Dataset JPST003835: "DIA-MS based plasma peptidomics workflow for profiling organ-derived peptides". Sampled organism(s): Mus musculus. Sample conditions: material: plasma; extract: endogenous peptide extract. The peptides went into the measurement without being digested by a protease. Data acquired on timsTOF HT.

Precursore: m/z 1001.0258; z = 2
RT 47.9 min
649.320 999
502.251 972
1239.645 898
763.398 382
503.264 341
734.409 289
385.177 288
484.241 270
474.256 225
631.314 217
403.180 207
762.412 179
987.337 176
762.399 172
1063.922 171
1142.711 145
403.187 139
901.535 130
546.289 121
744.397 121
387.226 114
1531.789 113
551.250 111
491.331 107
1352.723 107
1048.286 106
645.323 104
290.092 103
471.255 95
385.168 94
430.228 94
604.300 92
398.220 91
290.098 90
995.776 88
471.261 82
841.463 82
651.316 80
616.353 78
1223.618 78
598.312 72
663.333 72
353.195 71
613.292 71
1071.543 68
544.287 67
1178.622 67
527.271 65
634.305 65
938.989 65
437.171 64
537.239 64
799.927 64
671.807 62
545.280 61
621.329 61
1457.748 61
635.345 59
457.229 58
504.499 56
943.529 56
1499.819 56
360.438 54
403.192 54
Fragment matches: 290.098 -> b_3 | 385.168 -> b_4-H2O | 387.226 -> internal SSLV | 403.180 -> b_4 | 471.255 -> y_4 | 474.256 -> a_5 | 484.241 -> b_5-H2O | 502.251 -> b_5 | 527.271 -> y_9-H2O 2+ | 631.314 -> b_6-H2O | 649.320 -> b_6 | 734.409 -> a_7 | 744.397 -> b_7-H2O | 762.399 -> b_7 | 799.927 -> y_14 2+ | 943.529 -> y_17 2+ | 1071.543 -> y_9 | 1239.645 -> y_11 | 1352.723 -> y_12 | 1499.819 -> y_13
Proposed peptides:
#1 DSSLVFIPAEFRPAPLQN: very likely, 90%
Molecular formula: C92H141N23O27; Precursor error: +0.2 ppm; Protein match: Collagen alpha-3(VI) chain (Col6a3, E9PWQ3); Location: 597-614; Taxon: Mus musculus; Residues the ladder does not order: P8-A9, E10-A14, P15-N18